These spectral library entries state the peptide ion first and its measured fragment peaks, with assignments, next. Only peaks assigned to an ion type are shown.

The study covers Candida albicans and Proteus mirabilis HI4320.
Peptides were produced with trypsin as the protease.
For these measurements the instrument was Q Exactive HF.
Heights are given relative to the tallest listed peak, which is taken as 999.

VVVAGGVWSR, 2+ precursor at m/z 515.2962
143.118: 89 internal-VA-CO
158.093: 64 y1-NH3
159.092: 177 immonium W
171.113: 68 internal-VA
171.149: 999 a2
175.119: 184 y1
186.088: 24 internal-AGG
199.144: 664 b2
214.118: 20 internal-GGV
228.135: 69 internal-VAG
245.125: 66 y2-NH3
262.151: 50 y2
274.120: 21 internal-WS
285.156: 117 internal-VAGG
298.212: 76 b3
400.196: 25 internal-GGVW
431.203: 136 y3-NH3
448.230: 68 y3
547.304: 24 y4
604.322: 69 y5
644.315: 36 y6-NH3
661.341: 462 y6
732.379: 629 y7
813.433: 29 y8-H2O
831.446: 639 y8
930.514: 30 y9
Match probability: 99%

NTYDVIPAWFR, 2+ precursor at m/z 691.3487
120.080: 65 immonium F
136.076: 566 immonium Y
141.103: 60 internal-PA-CO
158.091: 64 y1-NH3
159.092: 175 immonium W
169.098: 110 internal-PA
175.119: 201 y1
188.103: 272 a2
198.087: 153 b2-H2O
216.098: 280 b2
279.097: 122 internal-YD
322.187: 69 y2
355.176: 185 internal-PAW
362.136: 78 b3-NH3
378.165: 58 internal-YDV
380.146: 111 internal-TYD
476.177: 83 b4-H2O
477.163: 121 b4-NH3
491.240: 124 y3-NH3
494.188: 129 b4
502.244: 90 internal-PAWF
508.265: 55 y3
659.331: 178 y5-NH3
676.356: 999 y5
772.418: 67 y6-NH3
789.438: 326 y6
888.508: 294 y7
1003.528: 302 y8
1166.590: 196 y9
Match probability: 99%

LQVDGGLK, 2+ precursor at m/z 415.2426
129.102: 999 y1-H2O
130.086: 829 y1-NH3
147.113: 944 y1
225.123: 211 b2-NH3
230.077: 249 internal-DGG
242.150: 222 b2
260.196: 189 y2
317.218: 203 y3
329.146: 111 internal-VDGG
343.161: 128 internal-QVD
374.240: 755 y4
489.266: 462 y5
588.333: 552 y6
698.381: 86 y7-H2O
699.369: 336 y7-NH3
716.391: 116 y7
Match probability: 99%

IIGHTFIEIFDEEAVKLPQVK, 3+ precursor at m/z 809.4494
120.081: 530 immonium F
129.102: 446 y1-H2O
130.087: 139 y1-NH3
147.113: 190 y1
167.093: 150 internal-GH-CO
195.088: 139 internal-GH
199.181: 184 a2
215.139: 84 internal-IE-CO
221.129: 84 internal-TF-CO
226.118: 348 internal-PQ
228.171: 89 y2-H2O
233.165: 106 internal-FI-CO
235.108: 54 internal-FD-CO
239.114: 61 internal-HT
243.133: 121 internal-IE
245.076: 120 internal-DE
246.181: 217 y2
249.123: 108 internal-TF
259.094: 56 internal-EE
261.159: 76 internal-FI
263.104: 128 internal-FD
278.124: 61 internal-GHT-H2O
296.135: 135 internal-GHT
325.187: 199 internal-PQV
339.202: 65 internal-LPQ
374.122: 90 internal-DEE
390.202: 82 internal-FIE
393.260: 105 a4
421.254: 78 b4
445.154: 66 internal-DEEA
471.293: 999 y4
491.249: 57 internal-TFIE
522.305: 82 b5
584.378: 262 y5
669.370: 177 b6
712.473: 194 y6
782.447: 106 b7
799.408: 78 b14-H2O 2+
811.536: 97 y7
882.579: 82 y8
893.489: 72 b8-H2O
911.499: 277 b8
1011.608: 61 y9
1024.574: 121 b9
Match probability: 99%

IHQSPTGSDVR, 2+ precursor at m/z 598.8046
175.119: 227 y1
223.156: 212 a2
233.140: 48 b2-H2O
251.150: 767 b2
257.163: 41 y2-NH3
266.125: 163 internal-HQ
274.188: 999 y2
353.159: 52 internal-HQS
361.202: 48 b3-H2O
362.185: 47 b3-NH3
379.208: 202 b3
458.187: 63 internal-PTGSD
533.265: 58 y5
557.255: 41 internal-PTGSDV
731.368: 227 y7
818.401: 371 y8
929.432: 199 y9-NH3
946.454: 259 y9
Match probability: 99%